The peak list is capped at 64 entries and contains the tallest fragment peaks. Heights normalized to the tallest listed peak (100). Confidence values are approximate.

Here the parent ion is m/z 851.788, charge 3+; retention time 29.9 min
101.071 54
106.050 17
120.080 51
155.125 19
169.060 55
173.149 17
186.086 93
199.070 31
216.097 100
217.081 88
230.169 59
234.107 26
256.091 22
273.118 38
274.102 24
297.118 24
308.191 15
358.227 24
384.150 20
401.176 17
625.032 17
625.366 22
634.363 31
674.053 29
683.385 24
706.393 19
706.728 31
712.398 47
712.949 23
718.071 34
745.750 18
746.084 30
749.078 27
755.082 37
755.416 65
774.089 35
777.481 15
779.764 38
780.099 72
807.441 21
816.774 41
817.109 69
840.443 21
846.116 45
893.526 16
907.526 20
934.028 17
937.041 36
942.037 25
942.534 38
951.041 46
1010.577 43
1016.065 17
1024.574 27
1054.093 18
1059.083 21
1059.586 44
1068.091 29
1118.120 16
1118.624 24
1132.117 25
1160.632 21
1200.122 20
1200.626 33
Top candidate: [+229.1629]-QTRPILK[+229.1629]EQSSSSFSQGQS
Estimated probability: 99%
PTMs: a TMT 6/10/11-plex tag on the N-terminus and a TMT 6/10/11-plex tag on K7
Monoisotopic mass: 2552.3600 Da
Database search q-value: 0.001
Protein match: Keratin, type I cytoskeletal 16 (KRT16, P08779)
Position in protein: 454-472
Protein's organism: Homo sapiens
Precursor neutral mass: 2552.342 Da
Order not fixed by the main ion series: T2-R3, P4-E8, Q9-S12
Annotation: 106.050 (y(1)) | 234.107 (y(2)) | 358.227 (b(1)) | 308.191 (b(3)++) | 712.949 (b(8)++) | 907.526 (b(12)++) | 951.041 (b(13)++) | 1024.574 (b(14)++) | 1068.091 (b(15)++) | 1132.117 (b(16)++) | 1160.632 (b(17)++) | 216.097 (y(2)-H2O) | 217.081 (y(2)-NH3) | 273.118 (y(3)-H2O) | 274.102 (y(3)-NH3) | 401.176 (y(4)-H2O) | 942.037 (b(13)-H2O++) | 942.534 (b(13)-NH3++) | 1016.065 (b(14)-NH3++) | 1059.083 (b(15)-H2O++) | 1059.586 (b(15)-NH3++) | 846.116 (precursor-NH3+++) | 101.071 (Q immonium) | 120.080 (F immonium) | 230.169 (tag ion)

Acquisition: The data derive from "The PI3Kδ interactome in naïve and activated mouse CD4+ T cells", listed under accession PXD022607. The specimen is from Mus musculus. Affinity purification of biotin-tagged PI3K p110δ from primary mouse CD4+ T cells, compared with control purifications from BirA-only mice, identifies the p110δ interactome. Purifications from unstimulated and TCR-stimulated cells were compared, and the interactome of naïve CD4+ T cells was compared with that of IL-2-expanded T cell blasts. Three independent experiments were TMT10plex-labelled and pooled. The sample: material: CD4+ T cell blasts; extract: streptavidin affinity purification; mixed: p110δ-AviTag vs control pull-down, unstimulated vs TCR-stimulated. The digestion used trypsin. Instrument: Q Exactive Plus; fragmentation: HCD.